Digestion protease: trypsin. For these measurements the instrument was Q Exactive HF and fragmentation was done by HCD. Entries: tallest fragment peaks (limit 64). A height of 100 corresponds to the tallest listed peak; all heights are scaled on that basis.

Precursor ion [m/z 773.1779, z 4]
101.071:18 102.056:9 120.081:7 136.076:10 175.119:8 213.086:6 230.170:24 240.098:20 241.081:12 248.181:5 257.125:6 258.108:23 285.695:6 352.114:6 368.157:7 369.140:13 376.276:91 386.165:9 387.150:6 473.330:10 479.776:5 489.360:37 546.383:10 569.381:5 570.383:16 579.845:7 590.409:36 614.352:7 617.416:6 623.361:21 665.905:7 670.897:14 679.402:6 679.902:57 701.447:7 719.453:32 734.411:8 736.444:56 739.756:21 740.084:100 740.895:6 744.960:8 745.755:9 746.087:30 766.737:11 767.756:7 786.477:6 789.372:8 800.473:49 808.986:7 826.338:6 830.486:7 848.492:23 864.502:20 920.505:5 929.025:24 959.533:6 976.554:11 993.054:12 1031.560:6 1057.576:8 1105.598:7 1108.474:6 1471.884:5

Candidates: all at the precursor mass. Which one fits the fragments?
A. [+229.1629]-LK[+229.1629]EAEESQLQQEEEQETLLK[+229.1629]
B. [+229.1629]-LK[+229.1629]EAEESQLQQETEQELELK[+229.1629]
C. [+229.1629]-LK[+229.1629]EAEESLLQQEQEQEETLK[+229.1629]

C, [+229.1629]-LK[+229.1629]EAEESLLQQEQEQEETLK[+229.1629]. In terms of matched b and y ions, the counts are 4 for A, 4 for B and 17 for C.

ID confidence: 0.99
Labelled peaks: y1 +K[+229.1629] at 376.28 | y2 +L at 489.36 | y3 +T at 590.41 | y4 +E at 719.45 | y5 +E at 848.49 | y6 +Q at 976.55 | y7 +E at 1105.60 | b6(2+) at 579.85 | b7(2+) +S at 623.36 | b8(2+) +L at 679.90 | b9 +L at 1471.88 | b9(2+) at 736.44 | b10(2+) +Q at 800.47 | b11(2+) +Q at 864.50 | b12(2+) +E at 929.03 | b13(2+) +Q at 993.05 | b14(2+) +E at 1057.58 | y4-18 at 701.45 | y5-18 at 830.49 | y6-17 at 959.53 | y6-18(2+) at 479.78 | b7-18(2+) at 614.35 | b8-18(2+) at 670.90 | b12-17(2+) at 920.51 | int(QE-18) at 240.10 | int(QQ) at 257.13 | int(QE) at 258.11 | int(QQE-18) at 368.16 | int(EQE-18) at 369.14 | int(QQE) at 386.17 | int(EQE) at 387.15 | Imm-Q at 101.07 | Imm-E at 102.06 | whole tag at 230.17